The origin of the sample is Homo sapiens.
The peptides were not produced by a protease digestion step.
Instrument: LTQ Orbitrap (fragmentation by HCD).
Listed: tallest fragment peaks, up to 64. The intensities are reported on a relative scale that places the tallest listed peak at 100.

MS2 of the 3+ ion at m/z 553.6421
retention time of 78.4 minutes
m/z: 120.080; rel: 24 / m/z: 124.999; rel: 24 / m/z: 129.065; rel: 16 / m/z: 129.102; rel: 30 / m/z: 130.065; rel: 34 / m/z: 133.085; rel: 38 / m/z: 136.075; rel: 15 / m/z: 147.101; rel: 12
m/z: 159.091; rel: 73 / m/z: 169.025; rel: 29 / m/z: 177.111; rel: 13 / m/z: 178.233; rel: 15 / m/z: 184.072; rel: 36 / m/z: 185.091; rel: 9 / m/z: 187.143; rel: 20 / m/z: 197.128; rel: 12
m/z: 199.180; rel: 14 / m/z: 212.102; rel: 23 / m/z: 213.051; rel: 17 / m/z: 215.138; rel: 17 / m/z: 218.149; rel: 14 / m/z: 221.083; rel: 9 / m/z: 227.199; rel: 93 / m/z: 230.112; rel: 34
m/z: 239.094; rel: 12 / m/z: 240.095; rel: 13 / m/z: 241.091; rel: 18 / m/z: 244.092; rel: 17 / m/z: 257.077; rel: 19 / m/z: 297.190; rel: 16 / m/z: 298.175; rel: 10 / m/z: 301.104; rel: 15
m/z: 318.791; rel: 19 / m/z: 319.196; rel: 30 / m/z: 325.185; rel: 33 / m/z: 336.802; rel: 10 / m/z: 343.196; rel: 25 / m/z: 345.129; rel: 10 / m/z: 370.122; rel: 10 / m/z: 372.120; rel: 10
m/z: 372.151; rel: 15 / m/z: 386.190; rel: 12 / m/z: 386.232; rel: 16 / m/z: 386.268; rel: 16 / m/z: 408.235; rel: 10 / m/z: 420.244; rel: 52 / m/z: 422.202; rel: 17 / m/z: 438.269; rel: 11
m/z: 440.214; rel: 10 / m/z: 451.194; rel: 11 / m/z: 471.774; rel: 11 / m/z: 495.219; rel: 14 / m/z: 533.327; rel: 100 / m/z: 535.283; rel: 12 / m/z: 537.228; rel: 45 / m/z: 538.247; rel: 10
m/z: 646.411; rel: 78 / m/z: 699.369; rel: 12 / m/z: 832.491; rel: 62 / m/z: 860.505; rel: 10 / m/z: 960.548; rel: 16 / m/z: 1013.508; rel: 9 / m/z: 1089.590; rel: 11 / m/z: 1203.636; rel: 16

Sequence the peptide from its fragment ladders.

The uncharged mass of the precursor at m/z 553.6421 (3+) is 1657.904 Da.

y series read C-terminus first; origin at water plus a proton (19.018):
y2 218.149: +199.131 = a gap (could be A + K, in either order)
y3 319.196: +101.047 = T
y4 420.244: +101.048 = T
y5 533.327: +113.083 = L/I
y6 646.411: +113.084 = L/I
y7 832.491: +186.080 = W
y8 960.548: +128.057 = Q
y9 1089.590: +129.042 = E
y10 1203.636: +114.046 = N
Spacing between the final y ion and MH+: 455.28 = a gap, not read here

The b ladder begins at 1.007 (a proton) and is read from the N-terminus:
b 129.065: +128.058 = a gap (could be Q, or A + G, in either order)
b 230.112: +101.047 = T
b 343.196: +113.084 = L/I
b 699.369: +356.173 = a gap, not read here
b 1013.508: +314.139 = a gap (could be Q + W, in either order)

b 343.196 plus y 1203.636 differs from the neutral mass plus two protons by 113.09 = L/I

Sequence with mass gaps: {128.058}TLLNEQWLLTT{199.131}. L stands for leucine or isoleucine, which have the same mass.

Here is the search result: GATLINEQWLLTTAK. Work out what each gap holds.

128.058 = GA (calculated 128.059)
199.131 = AK (calculated 199.132)
Total: 1657.904 Da calculated, 1657.904 Da from the precursor.

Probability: 0.99
Annotation:
ion	m/z
y2	218.149
y3	319.196
y4	420.244
y5	533.327
y6	646.411
y7	832.491
y8	960.548
y9	1089.590
y10	1203.636
b2	129.065
b3	230.112
b4	343.196
b7	699.369
b9	1013.508
y1-H2O	129.102
y7-NH3^2	408.235
y8-H2O^2	471.774
b3-H2O	212.102
b4-H2O	325.185
b5-H2O	438.269
internal TL-CO	187.143
internal TL-H2O	197.128
internal TL	215.138
internal NE	244.092
internal NEQ	372.151
Imm-W	159.091